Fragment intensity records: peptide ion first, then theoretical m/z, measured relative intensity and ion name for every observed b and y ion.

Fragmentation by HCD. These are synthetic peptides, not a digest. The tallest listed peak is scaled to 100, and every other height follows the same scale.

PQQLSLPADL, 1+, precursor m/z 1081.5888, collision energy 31
226.12 42 b2
354.18 100 b3
415.22 23 y4
467.26 45 b4
528.30 7 y5
554.29 22 b5
667.38 14 b6
950.49 4 b9

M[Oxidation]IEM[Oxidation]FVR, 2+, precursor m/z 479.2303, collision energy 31
175.12 49 y1
261.13 19 b2
274.19 19 y2
349.17 2 y5 2+
390.17 14 b3
405.71 11 y6 2+
421.26 32 y3
568.29 40 y4
697.33 100 y5
810.42 19 y6

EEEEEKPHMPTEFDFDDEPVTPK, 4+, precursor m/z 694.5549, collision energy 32
147.11 16 y1
244.17 80 y2
259.09 28 b2
271.17 31 y5 2+
345.21 37 y3
388.14 10 b3
444.28 4 y4
504.72 3 b8 2+
517.18 3 b4
524.25 2 y9 2+
541.33 100 y5
570.24 2 b9 2+
646.22 5 b5
669.29 5 b11 2+
670.38 15 y6
719.82 2 y12 2+
733.81 20 b12 2+
785.40 39 y7
807.34 4 b13 2+
864.86 54 b14 2+
900.43 32 y8
938.39 2 b15 2+
995.90 4 b16 2+
1008.43 5 b8
1047.50 7 y9
1053.42 8 b17 2+
1117.94 5 b18 2+
1139.47 13 b9

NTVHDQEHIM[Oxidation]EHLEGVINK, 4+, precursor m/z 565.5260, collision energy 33
147.11 53 y1
216.10 65 b2
261.16 88 y2
315.17 5 b3
374.24 30 y3
386.73 4 y7 2+
452.23 5 b4
455.26 14 y8 2+
479.25 5 y12 3+
481.21 28 b8 2+
496.55 16 b12 3+
530.33 60 y5
564.95 7 y14 3+
577.26 15 b14 3+
593.30 18 y10 2+
596.27 37 b15 3+
603.29 29 y15 3+
648.98 100 y16 3+
649.84 8 y11 2+
659.37 75 y6
675.79 15 b11 2+
682.00 28 y17 3+
715.68 7 y18 3+
718.37 19 y12 2+
744.32 31 b12 2+
772.46 21 y7
782.89 7 y13 2+
824.35 6 b7
865.38 7 b14 2+
893.89 30 b15 2+
904.44 20 y15 2+
943.43 18 b16 2+

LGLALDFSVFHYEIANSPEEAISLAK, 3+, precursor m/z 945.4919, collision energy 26
171.11 14 b2
218.15 10 y2
284.20 59 b3
355.23 59 b4
418.27 26 y4
468.32 13 b5
479.27 37 y9 2+
531.35 9 y5
583.34 11 b6
602.39 9 y6
731.43 9 y7
746.88 27 b13 2+
803.42 17 b14 2+
886.45 20 y16 2+
939.48 14 b17 2+
957.53 79 y9
959.98 16 y17 2+
1009.52 13 y18 2+
1044.56 37 y10
1053.03 24 y19 2+
1126.57 50 y20 2+
1158.60 38 y11
1184.08 100 y21 2+
1229.64 35 y12
1240.62 85 y22 2+
1276.14 68 y23 2+
1332.68 9 y24 2+
1342.72 17 y13
1361.19 17 y25 2+
1471.76 14 y14
1492.75 16 b13

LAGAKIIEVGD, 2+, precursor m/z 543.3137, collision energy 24
134.04 24 y1
185.13 41 b2
191.07 100 y2
242.15 4 b3
290.13 31 y3
313.19 4 b4
398.75 12 b8 2+
419.18 8 y4
441.28 3 b5
448.28 13 b9 2+
476.79 11 b10 2+
486.77 1 y10 2+
532.26 2 y5
554.37 5 b6
667.45 10 b7
773.44 3 y7
796.49 33 b8
895.56 28 b9
901.50 23 y9
952.58 4 b10
972.54 6 y10

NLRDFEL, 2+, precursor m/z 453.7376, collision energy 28
132.10 59 y1
228.13 3 b2
250.13 2 b4 2+
261.14 1 y2
323.67 2 b5 2+
384.24 6 b3
499.26 13 b4
646.33 43 b5
679.34 24 y5
775.37 100 b6
792.43 5 y6

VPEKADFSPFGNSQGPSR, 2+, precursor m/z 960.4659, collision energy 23
175.12 7 y1
197.13 4 b2
326.17 8 b3
359.20 7 y3
416.23 7 y4
454.27 35 b4
525.30 31 b5
631.32 15 y6
640.33 72 b6
787.40 64 b7
797.88 51 y15 2+
802.38 14 y8
862.41 42 y16 2+
874.43 83 b8
910.93 95 y17 2+
1046.50 100 y10
1118.55 7 b10
1133.53 62 y11
1280.60 55 y12
1395.63 38 y13
1466.67 25 y14

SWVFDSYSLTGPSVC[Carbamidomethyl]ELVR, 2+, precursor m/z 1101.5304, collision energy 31
175.12 18 y1
274.12 90 b2
274.19 6 y2
373.19 34 b3
387.27 8 y3
516.31 4 y4
520.26 4 b4
559.29 1 y10 2+
635.28 4 b5
676.34 18 y5
722.31 4 b6
775.41 5 y6
862.45 3 y7
885.38 2 b7
959.50 52 y8
1016.52 100 y9
1117.57 86 y10
1230.65 27 y11
1317.68 57 y12
1480.75 18 y13
1567.78 19 y14
1682.81 13 y15
1829.87 12 y16
1928.94 2 y17

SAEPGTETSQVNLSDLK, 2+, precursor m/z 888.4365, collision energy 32
147.11 12 y1
159.08 29 b2
260.20 26 y2
288.12 10 b3
375.22 8 y3
385.17 18 b4
442.19 1 b5
462.26 19 y4
543.24 2 b6
575.34 11 y5
689.38 27 y6
744.88 100 y14 2+
788.45 18 y7
916.51 11 y8
1003.54 25 y9
1104.59 30 y10
1233.63 14 y11
1334.68 7 y12
1391.70 13 y13
1488.75 19 y14

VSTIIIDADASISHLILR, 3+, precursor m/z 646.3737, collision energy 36
175.12 24 y1
187.11 12 b2
288.16 12 b3
288.20 13 y2
326.22 4 y5 2+
369.73 6 y6 2+
401.24 8 b4
401.29 13 y3
469.79 7 y8 2+
505.31 17 y9 2+
514.37 20 y4
562.82 6 y10 2+
598.34 9 y11 2+
651.43 27 y5
655.86 22 y12 2+
712.40 12 y13 2+
738.46 100 y6
768.92 6 b15 2+
851.55 32 y7
938.58 48 y8
1009.62 39 y9
1124.64 28 y10
1195.68 22 y11
1310.71 47 y12
1423.79 16 y13
1536.87 5 y14

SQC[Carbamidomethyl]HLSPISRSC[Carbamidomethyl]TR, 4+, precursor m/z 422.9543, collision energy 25
175.12 2 y1
216.10 10 b2
257.10 1 b4 2+
313.64 1 b5 2+
326.17 19 y8 3+
355.18 2 y9 3+
357.16 4 b6 2+
383.68 11 y6 2+
405.68 2 b7 2+
438.56 12 y11 3+
440.23 10 y7 2+
488.75 100 y8 2+
491.91 80 y12 3+
513.19 8 b4
532.27 50 y9 2+
534.59 4 y13 3+
588.81 29 y10 2+
626.27 2 b5
657.34 5 y11 2+
713.30 2 b6

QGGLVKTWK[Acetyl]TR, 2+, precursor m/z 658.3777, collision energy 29
175.12 20 y1
186.09 4 b2
243.11 19 b3
276.17 13 y2
356.19 29 b4
431.25 23 y6 2+
446.27 7 y3
455.26 17 b5
480.78 4 y7 2+
565.84 16 y9 2+
594.35 27 y10 2+
632.35 25 y4
733.40 98 y5
861.49 100 y6
960.56 50 y7
1130.67 7 y9